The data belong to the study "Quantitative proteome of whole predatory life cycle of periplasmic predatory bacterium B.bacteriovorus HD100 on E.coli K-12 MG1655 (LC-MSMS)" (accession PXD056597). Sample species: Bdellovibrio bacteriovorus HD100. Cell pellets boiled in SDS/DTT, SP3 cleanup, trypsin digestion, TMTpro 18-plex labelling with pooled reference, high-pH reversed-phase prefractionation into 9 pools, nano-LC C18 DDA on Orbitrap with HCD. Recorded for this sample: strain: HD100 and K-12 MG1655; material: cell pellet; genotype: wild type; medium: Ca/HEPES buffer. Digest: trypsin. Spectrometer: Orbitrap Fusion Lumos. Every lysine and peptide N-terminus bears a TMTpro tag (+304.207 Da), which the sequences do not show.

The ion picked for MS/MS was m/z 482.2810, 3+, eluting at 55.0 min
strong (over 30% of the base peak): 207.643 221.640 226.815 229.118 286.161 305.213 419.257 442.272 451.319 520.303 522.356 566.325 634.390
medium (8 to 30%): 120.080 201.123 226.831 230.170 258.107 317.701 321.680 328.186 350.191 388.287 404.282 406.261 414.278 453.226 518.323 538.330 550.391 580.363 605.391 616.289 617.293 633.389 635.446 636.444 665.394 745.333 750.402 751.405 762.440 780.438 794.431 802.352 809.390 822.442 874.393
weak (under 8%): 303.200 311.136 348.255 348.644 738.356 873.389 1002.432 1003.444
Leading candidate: NFVEAEK (confidence 0.98)
PTMs: only the fixed ones; Formula: C53[13C]14H107N11[15N]4O19; Calculated mass: 1443.8219 Da; Share of listed intensity explained: 32%; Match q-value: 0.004; Source protein: Putative serine/threonine protein phosphatase (Bd2641, Q6MJX5); Neutral mass: 1443.821 Da
Explained peaks:
451.319,y1
566.325,b2
419.257,b1
305.213,tag ion
120.080,imm F
665.394,b3
538.330,a2
780.438,y4
580.363,y2
633.389,y3-H2O
794.431,b4